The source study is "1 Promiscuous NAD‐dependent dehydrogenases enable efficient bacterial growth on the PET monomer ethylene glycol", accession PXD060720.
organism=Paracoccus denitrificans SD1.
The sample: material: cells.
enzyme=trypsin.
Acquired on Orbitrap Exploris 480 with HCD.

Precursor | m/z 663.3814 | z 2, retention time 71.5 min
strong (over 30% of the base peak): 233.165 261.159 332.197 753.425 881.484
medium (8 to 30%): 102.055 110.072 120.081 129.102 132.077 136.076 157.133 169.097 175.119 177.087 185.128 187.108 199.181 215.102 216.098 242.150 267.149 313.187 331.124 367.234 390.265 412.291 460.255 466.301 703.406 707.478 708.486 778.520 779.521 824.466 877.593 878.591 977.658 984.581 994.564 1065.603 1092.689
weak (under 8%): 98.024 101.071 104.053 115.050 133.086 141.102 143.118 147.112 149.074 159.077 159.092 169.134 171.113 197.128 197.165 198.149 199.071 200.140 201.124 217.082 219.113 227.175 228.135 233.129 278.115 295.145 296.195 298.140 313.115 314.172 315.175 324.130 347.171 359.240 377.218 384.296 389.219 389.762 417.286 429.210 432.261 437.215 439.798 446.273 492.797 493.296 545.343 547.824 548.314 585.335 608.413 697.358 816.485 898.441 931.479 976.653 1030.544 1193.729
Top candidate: LFAIGAPAPEALR (very high, 99%)
Mods: none
Molecular formula: C62H100N16O16
Calculated monoisotopic mass: 1324.7503 Da
Bond coverage: 8 of 12
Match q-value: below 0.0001
Taxon: Paracoccus denitrificans
Neutral mass: 1324.748 Da
Interpreted peaks: 175.119 y1 | 359.240 y3 | 585.335 y5 | 753.425 y7 | 377.218 y7++ | 824.466 y8 | 881.484 y9 | 994.564 y10 | 1065.603 y11 | 261.159 b2 | 332.197 b3 | 233.165 a2 | 242.150 int AIG | 298.140 int APE | 313.187 int AIGA | 314.172 int EAL | 389.219 int FAIG | 102.055 imm E | 120.081 imm F